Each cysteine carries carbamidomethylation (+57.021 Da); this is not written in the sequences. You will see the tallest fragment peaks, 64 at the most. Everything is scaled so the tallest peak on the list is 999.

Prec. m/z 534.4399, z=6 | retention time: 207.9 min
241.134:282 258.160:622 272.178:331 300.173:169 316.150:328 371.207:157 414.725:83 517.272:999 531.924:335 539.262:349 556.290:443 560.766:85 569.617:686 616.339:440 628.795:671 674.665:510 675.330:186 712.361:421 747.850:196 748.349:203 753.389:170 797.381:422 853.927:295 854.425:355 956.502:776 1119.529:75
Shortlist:
- WLAANPEWVLSDILVTHHHNDHVGGVER (0.90)
Calculated monoisotopic mass: 3200.5904 Da
Intensity explained: 79%
Bonds covered: 13 of 27
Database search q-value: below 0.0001
Precursor neutral mass: 3200.596 Da
Stretches of unproven order: W1-L2, A4-N5, P6-V9, S11-I13, T16-H17, H19-D21, G24-R28
Ions assigned: 272.18 a_2, 300.17 b_2, 316.15 LSD internal, 371.21 b_3, 517.27 y_5, 531.92 y_14^3+, 539.26 b_5-17, 556.29 b_5, 569.62 y_15^3+, 616.34 y_6, 628.80 y_11^2+, 674.67 y_18^3+, 712.36 y_19^3+, 747.85 y_13^2+, 748.35 y_13^2+ M+1, 753.39 y_7, 797.38 y_14^2+, 853.93 y_15^2+, 854.43 y_15^2+ M+1, 1119.53 y_10

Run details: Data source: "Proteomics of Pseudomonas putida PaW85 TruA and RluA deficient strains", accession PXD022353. Organism(s): Pseudomonas putida KT2440. Sample details: strain: PaW85 (KT2440 isogenic); material: whole cells; genotype: truA deletion; medium: M9 glucose + casamino acids; time: mid-log phase. enzyme=trypsin. The peptides were measured on LTQ Orbitrap XL.